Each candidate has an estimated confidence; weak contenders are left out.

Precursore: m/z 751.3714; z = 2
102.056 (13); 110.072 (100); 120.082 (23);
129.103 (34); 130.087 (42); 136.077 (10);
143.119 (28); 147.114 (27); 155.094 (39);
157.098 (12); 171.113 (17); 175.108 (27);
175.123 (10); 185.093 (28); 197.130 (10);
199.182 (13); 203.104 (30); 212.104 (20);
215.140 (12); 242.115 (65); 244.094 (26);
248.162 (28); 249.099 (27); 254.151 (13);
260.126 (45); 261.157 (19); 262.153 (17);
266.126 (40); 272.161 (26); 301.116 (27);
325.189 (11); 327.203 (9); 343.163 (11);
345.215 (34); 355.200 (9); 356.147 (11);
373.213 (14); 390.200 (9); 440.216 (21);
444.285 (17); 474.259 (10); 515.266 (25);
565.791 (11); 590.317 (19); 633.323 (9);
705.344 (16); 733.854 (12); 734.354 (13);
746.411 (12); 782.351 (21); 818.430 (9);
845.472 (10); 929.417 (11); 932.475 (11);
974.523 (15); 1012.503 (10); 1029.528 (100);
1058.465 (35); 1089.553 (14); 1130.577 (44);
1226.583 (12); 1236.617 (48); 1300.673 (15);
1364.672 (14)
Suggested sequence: HQFDEVLLEESR (almost certain)
Modifications: none
Theoretical neutral mass: 1500.7209 Da
Error: +4.9 ppm
Intensity explained: 24%
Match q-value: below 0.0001
From protein: Septin CDC11 (CDC11, G1UB61)
Measured neutral mass: 1500.728 Da
Stretches of unproven order: L8-E10
Matched peaks:
102.056 (13) <immonium E>; 110.072 (100) <immonium H>; 120.082 (23) <immonium F>;
129.103 (34) <?>; 130.087 (42) <?>; 136.077 (10) <?>;
143.119 (28) <?>; 147.114 (27) <?>; 155.094 (39) <?>;
157.098 (12) <?>; 171.113 (17) <?>; 175.108 (27) <?>;
175.123 (10) <y1+>; 185.093 (28) <?>; 197.130 (10) <?>;
199.182 (13) <?>; 203.104 (30) <?>; 212.104 (20) <?>;
215.140 (12) <?>; 242.115 (65) <?>; 244.094 (26) <?>;
248.162 (28) <?>; 249.099 (27) <b2-NH3+>; 254.151 (13) <?>;
260.126 (45) <?>; 261.157 (19) <?>; 262.153 (17) <y2+>;
266.126 (40) <b2+>; 272.161 (26) <?>; 301.116 (27) <?>;
325.189 (11) <?>; 327.203 (9) <?>; 343.163 (11) <?>;
345.215 (34) <?>; 355.200 (9) <?>; 356.147 (11) <?>;
373.213 (14) <?>; 390.200 (9) <?>; 440.216 (21) <?>;
444.285 (17) <?>; 474.259 (10) <?>; 515.266 (25) <?>;
565.791 (11) <?>; 590.317 (19) <?>; 633.323 (9) <y5+>;
705.344 (16) <?>; 733.854 (12) <?>; 734.354 (13) <?>;
746.411 (12) <y6+>; 782.351 (21) <?>; 818.430 (9) <?>;
845.472 (10) <y7+>; 929.417 (11) <?>; 932.475 (11) <?>;
974.523 (15) <y8+>; 1012.503 (10) <?>; 1029.528 (100) <?>;
1058.465 (35) <?>; 1089.553 (14) <y9+>; 1130.577 (44) <?>;
1226.583 (12) <?>; 1236.617 (48) <y10+>; 1300.673 (15) <?>;
1364.672 (14) <y11+>
Probably mixed in: TTGITPNLDSIENK, 2+, precursor 751.89. Ions: 147.114 = y1+, 203.104 = b2+, 260.126 = b3+, 261.157 = y2+, 373.213 = b4+, 390.200 = y3+, 474.259 = b5+, 590.317 = y5+, 705.344 = y6+, 818.430 = y7+, 932.475 = y8+, 1029.528 = y9+, 1130.577 = y10+, 1300.673 = y12+

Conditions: The sample under study is from Candida albicans. Proteolysis was carried out with trypsin. Which instrument and fragmentation? LTQ Orbitrap Elite and HCD.